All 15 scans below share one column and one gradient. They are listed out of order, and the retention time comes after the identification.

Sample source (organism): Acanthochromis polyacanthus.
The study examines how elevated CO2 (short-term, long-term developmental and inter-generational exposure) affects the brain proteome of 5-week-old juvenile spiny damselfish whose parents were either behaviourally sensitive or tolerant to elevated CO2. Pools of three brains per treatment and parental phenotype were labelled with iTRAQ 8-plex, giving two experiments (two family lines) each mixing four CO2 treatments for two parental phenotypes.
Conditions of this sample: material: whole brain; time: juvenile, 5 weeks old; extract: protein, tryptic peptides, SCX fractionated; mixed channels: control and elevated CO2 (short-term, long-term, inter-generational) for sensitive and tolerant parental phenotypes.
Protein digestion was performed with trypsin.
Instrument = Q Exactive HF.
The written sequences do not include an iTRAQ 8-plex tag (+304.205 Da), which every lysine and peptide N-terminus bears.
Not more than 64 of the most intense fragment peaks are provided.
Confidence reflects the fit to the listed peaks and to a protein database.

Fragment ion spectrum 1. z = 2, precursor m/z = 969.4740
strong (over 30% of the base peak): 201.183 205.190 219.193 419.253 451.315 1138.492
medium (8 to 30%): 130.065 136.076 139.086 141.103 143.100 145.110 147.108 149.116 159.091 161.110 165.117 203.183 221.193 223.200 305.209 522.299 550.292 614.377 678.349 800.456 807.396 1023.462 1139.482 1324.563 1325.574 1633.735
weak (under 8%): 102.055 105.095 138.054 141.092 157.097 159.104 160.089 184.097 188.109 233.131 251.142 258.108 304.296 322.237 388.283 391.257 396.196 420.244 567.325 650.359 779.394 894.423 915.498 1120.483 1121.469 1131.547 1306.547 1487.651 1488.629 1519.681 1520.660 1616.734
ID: NMQESEDWYK (confident)
Explained peaks: 102.06 (imm(E)), 136.08 (imm(Y)), 159.09 (imm(W)), 258.11 (int QE), 305.21 (intact tag), 391.26 (a1), 419.25 (b1), 451.32 (y1), 522.30 (a2), 550.29 (b2), 614.38 (y2), 650.36 (a3), 678.35 (b3), 779.39 (a4), 800.46 (y3), 807.40 (b4), 894.42 (b5), 1023.46 (b6), 1120.48 (b7-H2O), 1121.47 (b7-NH3), 1131.55 (y6), 1138.49 (b7), 1306.55 (b8-H2O), 1324.56 (b8), 1325.57 (b8 13C), 1519.68 (y9)
Recorded at 21.3 min

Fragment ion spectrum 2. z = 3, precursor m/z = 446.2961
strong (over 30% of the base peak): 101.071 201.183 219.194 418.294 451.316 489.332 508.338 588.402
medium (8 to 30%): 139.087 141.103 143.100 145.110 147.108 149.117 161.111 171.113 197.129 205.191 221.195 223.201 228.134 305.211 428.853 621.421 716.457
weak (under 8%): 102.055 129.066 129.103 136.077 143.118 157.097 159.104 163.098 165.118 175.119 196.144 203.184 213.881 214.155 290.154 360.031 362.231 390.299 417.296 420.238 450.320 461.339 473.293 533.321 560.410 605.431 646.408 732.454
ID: LAVQIGK (confident)
Explained peaks: 101.07 (imm(Q)), 143.12 (int AV-CO), 171.11 (int AV), 228.13 (int VQ), 305.21 (intact tag), 390.30 (a1), 418.29 (b1), 451.32 (y1), 461.34 (a2), 489.33 (b2), 508.34 (y2), 560.41 (a3), 588.40 (b3), 621.42 (y3), 716.46 (b4), 732.45 (y4-NH3)
Recorded at 21.9 min

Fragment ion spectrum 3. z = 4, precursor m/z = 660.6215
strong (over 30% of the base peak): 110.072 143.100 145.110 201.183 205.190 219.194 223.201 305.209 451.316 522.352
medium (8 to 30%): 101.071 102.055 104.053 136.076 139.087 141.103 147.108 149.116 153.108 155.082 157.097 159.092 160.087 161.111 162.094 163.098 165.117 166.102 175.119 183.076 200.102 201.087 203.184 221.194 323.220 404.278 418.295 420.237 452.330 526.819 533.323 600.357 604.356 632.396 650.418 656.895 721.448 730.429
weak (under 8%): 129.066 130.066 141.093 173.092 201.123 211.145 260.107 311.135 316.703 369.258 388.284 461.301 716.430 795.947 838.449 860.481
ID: KWEFIFMQAEAQAK (confident)
Explained peaks: 101.07 (imm(Q)), 102.06 (imm(E)), 104.05 (imm(M)), 159.09 (imm(W)), 305.21 (intact tag), 369.26 (b1++), 451.32 (y1), 522.35 (y2), 526.82 (b3++), 600.36 (b4++), 650.42 (y3), 656.90 (b5++), 721.45 (y4), 730.43 (b6++), 795.95 (b7++)
Recorded at 33.0 min

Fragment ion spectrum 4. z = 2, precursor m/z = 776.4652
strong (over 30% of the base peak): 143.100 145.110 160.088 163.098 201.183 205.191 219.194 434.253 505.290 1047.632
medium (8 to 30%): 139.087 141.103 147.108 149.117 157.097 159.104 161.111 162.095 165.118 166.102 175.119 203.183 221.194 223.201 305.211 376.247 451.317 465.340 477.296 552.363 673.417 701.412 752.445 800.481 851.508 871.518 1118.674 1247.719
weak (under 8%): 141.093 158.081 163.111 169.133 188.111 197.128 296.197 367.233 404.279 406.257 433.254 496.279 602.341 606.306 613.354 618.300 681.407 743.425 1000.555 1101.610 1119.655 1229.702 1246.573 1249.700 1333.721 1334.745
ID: EAPVVAETK (confident)
Explained peaks: 296.20 (int PVV), 305.21 (intact tag), 367.23 (int APVV), 406.26 (a1), 434.25 (b1), 451.32 (y1), 477.30 (a2), 505.29 (b2), 552.36 (y2), 602.34 (b3), 673.42 (a4), 681.41 (y3), 701.41 (b4), 752.45 (y4), 800.48 (b5), 851.51 (y5), 871.52 (b6), 1000.56 (b7), 1047.63 (y7), 1101.61 (b8), 1118.67 (y8)
Recorded at 15.8 min

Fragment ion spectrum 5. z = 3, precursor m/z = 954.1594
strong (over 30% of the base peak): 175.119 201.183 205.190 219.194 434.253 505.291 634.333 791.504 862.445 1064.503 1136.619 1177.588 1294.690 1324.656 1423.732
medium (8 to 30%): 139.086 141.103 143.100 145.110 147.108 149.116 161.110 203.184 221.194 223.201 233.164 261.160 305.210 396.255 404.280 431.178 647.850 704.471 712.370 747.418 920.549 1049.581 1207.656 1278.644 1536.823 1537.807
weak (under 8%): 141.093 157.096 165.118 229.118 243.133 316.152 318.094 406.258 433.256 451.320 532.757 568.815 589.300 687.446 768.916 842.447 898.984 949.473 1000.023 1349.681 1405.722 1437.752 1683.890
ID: EAELDSDLFIESASEESPKR (confident)
Explained peaks: 175.12 (y1), 229.12 (int LD), 233.16 (int LF-CO), 243.13 (int EL), 261.16 (int LF), 305.21 (intact tag), 316.15 (int LDS), 318.09 (int DSD), 396.26 (y4++), 406.26 (a1), 431.18 (int LDSD), 434.25 (b1), 505.29 (b2), 568.82 (y7++), 634.33 (b3), 647.85 (y9++), 687.45 (y3-NH3), 704.47 (y3), 712.37 (y10++), 747.42 (b4), 768.92 (y11++), 791.50 (y4), 842.45 (y12++), 862.45 (b5), 898.98 (y13++), 920.55 (y5), 949.47 (b6), 1000.02 (y15++), 1049.58 (y6), 1064.50 (b7), 1136.62 (y7), 1177.59 (b8), 1207.66 (y8), 1294.69 (y9), 1324.66 (b9), 1405.72 (y10-H2O), 1423.73 (y10), 1437.75 (b10), 1536.82 (y11), 1683.89 (y12)
Recorded at 28.3 min

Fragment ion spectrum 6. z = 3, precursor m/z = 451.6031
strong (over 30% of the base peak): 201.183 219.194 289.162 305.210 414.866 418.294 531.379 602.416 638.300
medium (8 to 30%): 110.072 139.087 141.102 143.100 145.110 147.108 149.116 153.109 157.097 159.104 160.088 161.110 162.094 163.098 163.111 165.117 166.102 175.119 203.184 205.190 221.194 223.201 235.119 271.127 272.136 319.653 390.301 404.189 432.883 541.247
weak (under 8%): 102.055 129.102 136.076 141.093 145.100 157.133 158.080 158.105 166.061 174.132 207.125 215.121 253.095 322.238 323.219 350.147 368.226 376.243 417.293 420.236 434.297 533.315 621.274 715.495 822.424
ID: IIALPHDNR (confident)
Explained peaks: 110.07 (imm(H)), 175.12 (y1), 271.13 (y4++), 272.14 (y2-NH3), 289.16 (y2), 305.21 (intact tag), 319.65 (y5++), 350.15 (int PHD), 390.30 (a1), 404.19 (y3), 418.29 (b1), 531.38 (b2), 541.25 (y4), 602.42 (b3), 621.27 (y5-NH3), 638.30 (y5), 715.50 (b4), 822.42 (y7)
Recorded at 18.6 min

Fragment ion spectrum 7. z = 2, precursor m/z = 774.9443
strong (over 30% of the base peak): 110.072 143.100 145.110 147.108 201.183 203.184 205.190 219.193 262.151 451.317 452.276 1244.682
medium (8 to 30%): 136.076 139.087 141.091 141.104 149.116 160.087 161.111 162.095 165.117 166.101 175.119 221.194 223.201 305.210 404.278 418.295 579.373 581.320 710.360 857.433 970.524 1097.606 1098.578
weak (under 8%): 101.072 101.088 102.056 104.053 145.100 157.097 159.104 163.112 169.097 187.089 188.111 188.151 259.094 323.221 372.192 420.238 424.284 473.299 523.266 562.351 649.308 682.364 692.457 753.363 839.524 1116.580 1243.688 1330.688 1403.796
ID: FEEFLQK (confident)
Explained peaks: 101.07 (imm(Q)), 102.06 (imm(E)), 305.21 (intact tag), 424.28 (a1), 451.32 (y1), 452.28 (b1), 562.35 (y2-NH3), 579.37 (y2), 581.32 (b2), 682.36 (a3), 692.46 (y3), 710.36 (b3), 839.52 (y4), 857.43 (b4), 970.52 (b5), 1097.61 (y6), 1098.58 (b6)
Recorded at 31.0 min

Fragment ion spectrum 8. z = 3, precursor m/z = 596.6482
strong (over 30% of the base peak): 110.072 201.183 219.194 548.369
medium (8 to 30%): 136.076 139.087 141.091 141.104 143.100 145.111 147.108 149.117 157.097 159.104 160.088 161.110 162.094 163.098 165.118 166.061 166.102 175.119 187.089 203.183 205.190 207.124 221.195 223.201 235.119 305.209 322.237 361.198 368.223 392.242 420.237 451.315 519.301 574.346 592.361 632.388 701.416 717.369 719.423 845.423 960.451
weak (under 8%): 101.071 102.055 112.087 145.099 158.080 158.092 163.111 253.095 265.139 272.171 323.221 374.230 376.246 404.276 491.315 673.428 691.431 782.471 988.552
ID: SVTVHDQGVAEWR (confident)
Explained peaks: 101.07 (imm(Q)), 102.06 (imm(E)), 110.07 (imm(H)), 112.09 (imm(R-NH3)), 158.09 (y1-NH3), 175.12 (y1), 361.20 (y2), 392.24 (b1), 491.32 (b2), 574.35 (b3-H2O), 592.36 (b3), 673.43 (b4-H2O), 691.43 (b4), 717.37 (y6), 845.42 (y7), 960.45 (y8)
Recorded at 17.3 min

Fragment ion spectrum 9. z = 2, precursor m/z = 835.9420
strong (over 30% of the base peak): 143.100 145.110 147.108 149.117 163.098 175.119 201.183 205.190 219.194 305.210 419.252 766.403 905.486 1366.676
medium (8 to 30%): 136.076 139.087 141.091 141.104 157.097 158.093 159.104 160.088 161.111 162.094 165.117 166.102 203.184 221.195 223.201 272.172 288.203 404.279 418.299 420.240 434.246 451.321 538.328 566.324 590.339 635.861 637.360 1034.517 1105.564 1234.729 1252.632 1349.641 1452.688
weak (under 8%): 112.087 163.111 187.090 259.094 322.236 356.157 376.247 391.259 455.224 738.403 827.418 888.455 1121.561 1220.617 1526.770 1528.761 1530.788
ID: NFAEPGSNVYLR (confident)
Explained peaks: 112.09 (imm(R-NH3)), 136.08 (imm(Y)), 158.09 (y1-NH3), 175.12 (y1), 288.20 (y2), 305.21 (intact tag), 356.16 (int PGSN), 391.26 (a1), 419.25 (b1), 455.22 (int PGSNV), 538.33 (a2), 566.32 (b2), 637.36 (b3), 738.40 (a4), 766.40 (b4), 888.46 (y8-NH3), 905.49 (y8), 1034.52 (y9), 1105.56 (y10), 1121.56 (b8), 1220.62 (b9), 1252.63 (y11)
Recorded at 23.1 min

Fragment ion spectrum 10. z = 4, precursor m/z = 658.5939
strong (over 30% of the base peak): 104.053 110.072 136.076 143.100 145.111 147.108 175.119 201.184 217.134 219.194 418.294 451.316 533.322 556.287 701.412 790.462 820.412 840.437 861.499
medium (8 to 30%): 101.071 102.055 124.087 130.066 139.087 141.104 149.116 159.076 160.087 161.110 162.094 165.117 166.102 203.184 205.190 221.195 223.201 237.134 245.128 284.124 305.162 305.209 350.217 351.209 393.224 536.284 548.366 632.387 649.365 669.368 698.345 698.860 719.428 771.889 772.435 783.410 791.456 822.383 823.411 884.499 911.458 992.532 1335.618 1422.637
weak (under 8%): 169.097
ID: IDVSAAMPFTDEQREEGK (confident)
Explained peaks: 101.07 (imm(Q)), 102.06 (imm(E)), 104.05 (imm(M)), 305.21 (intact tag), 418.29 (b1), 451.32 (y1), 533.32 (b2), 632.39 (b3), 698.35 (y9++), 701.41 (b4-H2O), 719.43 (b4), 771.89 (y10++), 790.46 (b5), 820.41 (y11++), 861.50 (b6), 992.53 (b7)
Recorded at 26.9 min

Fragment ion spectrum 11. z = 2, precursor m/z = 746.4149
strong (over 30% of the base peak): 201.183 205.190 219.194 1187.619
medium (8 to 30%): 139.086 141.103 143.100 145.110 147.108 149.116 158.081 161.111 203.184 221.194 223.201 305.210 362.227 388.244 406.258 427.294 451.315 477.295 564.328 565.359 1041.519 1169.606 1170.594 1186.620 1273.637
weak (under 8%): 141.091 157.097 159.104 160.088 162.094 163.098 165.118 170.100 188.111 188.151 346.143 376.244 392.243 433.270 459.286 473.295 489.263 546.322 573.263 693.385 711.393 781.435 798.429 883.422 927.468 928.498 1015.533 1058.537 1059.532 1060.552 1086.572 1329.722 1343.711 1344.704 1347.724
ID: TASFSENK (confident)
Explained peaks: 305.21 (intact tag), 406.26 (b1), 451.32 (y1), 459.29 (b2-H2O), 477.30 (b2), 546.32 (b3-H2O), 564.33 (b3), 565.36 (y2), 693.39 (b4-H2O), 711.39 (b4), 781.44 (y4), 798.43 (b5), 927.47 (b6), 928.50 (y5), 1015.53 (y6), 1041.52 (b7), 1086.57 (y7)
Recorded at 14.3 min

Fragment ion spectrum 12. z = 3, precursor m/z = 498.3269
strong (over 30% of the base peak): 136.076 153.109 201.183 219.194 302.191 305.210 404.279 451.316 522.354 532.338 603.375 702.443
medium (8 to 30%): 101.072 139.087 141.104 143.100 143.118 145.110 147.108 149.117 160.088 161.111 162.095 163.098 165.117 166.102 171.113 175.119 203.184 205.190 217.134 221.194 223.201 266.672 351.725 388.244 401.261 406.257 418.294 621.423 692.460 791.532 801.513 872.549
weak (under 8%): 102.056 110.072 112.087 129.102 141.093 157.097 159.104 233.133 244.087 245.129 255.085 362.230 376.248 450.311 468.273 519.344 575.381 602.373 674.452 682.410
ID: VQAVVAVAK (confident)
Explained peaks: 101.07 (imm(Q)), 305.21 (intact tag), 404.28 (b1), 451.32 (y1), 522.35 (y2), 532.34 (b2), 575.38 (a3), 603.38 (b3), 621.42 (y3), 674.45 (y4-H2O), 692.46 (y4), 702.44 (b4), 791.53 (y5), 801.51 (b5), 872.55 (b6)
Recorded at 24.1 min

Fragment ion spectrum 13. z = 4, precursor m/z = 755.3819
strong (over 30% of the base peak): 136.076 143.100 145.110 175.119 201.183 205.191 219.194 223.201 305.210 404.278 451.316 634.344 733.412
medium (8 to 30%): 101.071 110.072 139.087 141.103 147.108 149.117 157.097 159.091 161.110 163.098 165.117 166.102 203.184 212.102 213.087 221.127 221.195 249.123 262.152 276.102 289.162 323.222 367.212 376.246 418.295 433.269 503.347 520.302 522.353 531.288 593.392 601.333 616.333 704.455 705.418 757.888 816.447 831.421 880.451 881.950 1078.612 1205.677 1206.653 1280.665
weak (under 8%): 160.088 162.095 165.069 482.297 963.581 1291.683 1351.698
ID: AGSNVM(+15.99)QTFTFYASDDKLENR (confident)
Explained peaks: 101.07 (imm(Q)), 136.08 (imm(Y)), 175.12 (y1), 289.16 (y2), 305.21 (intact tag), 376.25 (b1), 433.27 (b2), 482.30 (y5++), 520.30 (b3), 531.29 (y4), 616.33 (b4-H2O), 634.34 (b4), 705.42 (a5), 733.41 (b5), 757.89 (y10++), 816.45 (b6-CH4SO), 831.42 (y11++), 880.45 (b6), 881.95 (y12++), 963.58 (y5), 1078.61 (y6), 1280.67 (y8), 1351.70 (y9)
Recorded at 26.5 min

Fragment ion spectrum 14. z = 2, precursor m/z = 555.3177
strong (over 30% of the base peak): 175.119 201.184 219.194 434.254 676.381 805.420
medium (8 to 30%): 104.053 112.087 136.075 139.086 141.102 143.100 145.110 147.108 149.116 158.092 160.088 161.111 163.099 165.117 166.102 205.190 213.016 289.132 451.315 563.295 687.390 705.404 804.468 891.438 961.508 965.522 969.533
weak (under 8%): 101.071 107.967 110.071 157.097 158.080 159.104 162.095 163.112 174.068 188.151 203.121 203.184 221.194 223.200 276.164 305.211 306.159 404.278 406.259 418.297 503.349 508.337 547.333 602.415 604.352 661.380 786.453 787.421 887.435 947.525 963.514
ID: ELGTVMR (confident)
Explained peaks: 104.05 (imm(M)), 112.09 (imm(R-NH3)), 158.09 (y1-NH3), 175.12 (y1), 289.13 (y2-NH3), 305.21 (intact tag), 306.16 (y2), 406.26 (a1), 434.25 (b1), 547.33 (b2), 563.30 (y5), 604.35 (b3), 676.38 (y6), 687.39 (b4-H2O), 705.40 (b4), 786.45 (b5-H2O), 804.47 (b5)
Recorded at 18.6 min

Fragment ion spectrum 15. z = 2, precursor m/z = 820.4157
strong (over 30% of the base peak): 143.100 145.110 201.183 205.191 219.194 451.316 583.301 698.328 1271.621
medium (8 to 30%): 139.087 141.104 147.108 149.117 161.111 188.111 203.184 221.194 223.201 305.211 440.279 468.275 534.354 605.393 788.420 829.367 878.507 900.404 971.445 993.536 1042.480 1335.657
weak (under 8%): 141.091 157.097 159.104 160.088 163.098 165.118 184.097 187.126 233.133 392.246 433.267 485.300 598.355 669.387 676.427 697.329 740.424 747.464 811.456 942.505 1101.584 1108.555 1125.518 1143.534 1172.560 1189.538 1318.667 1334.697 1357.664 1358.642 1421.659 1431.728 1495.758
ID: YDDMAAAM(+15.99)K (confident)
Explained peaks: 305.21 (intact tag), 440.28 (a1), 451.32 (y1), 468.28 (b1), 534.35 (y2-CH4SO), 583.30 (b2), 598.36 (y2), 605.39 (y3-CH4SO), 669.39 (y3), 676.43 (y4-CH4SO), 698.33 (b3), 740.42 (y4), 747.46 (y5-CH4SO), 788.42 (p-CH4SO++), 811.46 (y5), 829.37 (b4), 878.51 (y6-CH4SO), 900.40 (b5), 942.51 (y6), 971.45 (b6), 993.54 (y7-CH4SO), 1042.48 (b7), 1108.56 (y8-CH4SO), 1125.52 (b8-CH4SO), 1172.56 (y8)
Recorded at 17.3 min